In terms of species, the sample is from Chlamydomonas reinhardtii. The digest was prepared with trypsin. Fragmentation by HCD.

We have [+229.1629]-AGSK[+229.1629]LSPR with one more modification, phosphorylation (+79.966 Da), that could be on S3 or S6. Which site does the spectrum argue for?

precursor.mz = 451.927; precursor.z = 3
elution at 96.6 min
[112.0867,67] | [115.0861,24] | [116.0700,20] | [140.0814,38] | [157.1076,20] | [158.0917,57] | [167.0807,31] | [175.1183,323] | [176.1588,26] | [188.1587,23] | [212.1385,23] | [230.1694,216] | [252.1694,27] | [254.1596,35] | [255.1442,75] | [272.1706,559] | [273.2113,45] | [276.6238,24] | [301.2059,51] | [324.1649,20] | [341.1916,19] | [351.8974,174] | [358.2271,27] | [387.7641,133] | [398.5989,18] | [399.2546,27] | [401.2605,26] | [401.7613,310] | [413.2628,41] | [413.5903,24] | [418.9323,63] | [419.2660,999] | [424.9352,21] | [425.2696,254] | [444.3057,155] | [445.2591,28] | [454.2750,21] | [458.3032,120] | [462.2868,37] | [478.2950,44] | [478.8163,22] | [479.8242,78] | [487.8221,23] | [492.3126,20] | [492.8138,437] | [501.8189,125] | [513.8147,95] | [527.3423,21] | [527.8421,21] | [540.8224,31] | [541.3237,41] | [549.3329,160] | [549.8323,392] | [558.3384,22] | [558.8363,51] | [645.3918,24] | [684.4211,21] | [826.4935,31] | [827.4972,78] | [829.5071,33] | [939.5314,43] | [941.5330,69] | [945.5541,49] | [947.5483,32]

The modification must be on S6, not on S3, to fit b4²⁺ at 401.7613, b3 at 445.2591 and b5²⁺ at 458.3032. The site is S6: [+229.1629]-AGSK[+229.1629]LS[+79.9663]PR.

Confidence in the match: 0.99
Matched peaks: 112.09 -> imm R-NH3, 157.11 -> y1-H2O, 158.09 -> y1-NH3, 175.12 -> y1, 230.17 -> intact tag, 254.16 -> y2-H2O, 255.14 -> y2-NH3, 272.17 -> y2, 273.21 -> a1, 301.21 -> b1, 341.19 -> y3-H3PO4, 358.23 -> b2, 401.76 -> b4²⁺, 419.27 -> p-H3PO4³⁺, 445.26 -> b3, 454.28 -> y4-H3PO4, 458.30 -> b5²⁺, 478.30 -> y7-H3PO4²⁺, 492.81 -> b6-H3PO4²⁺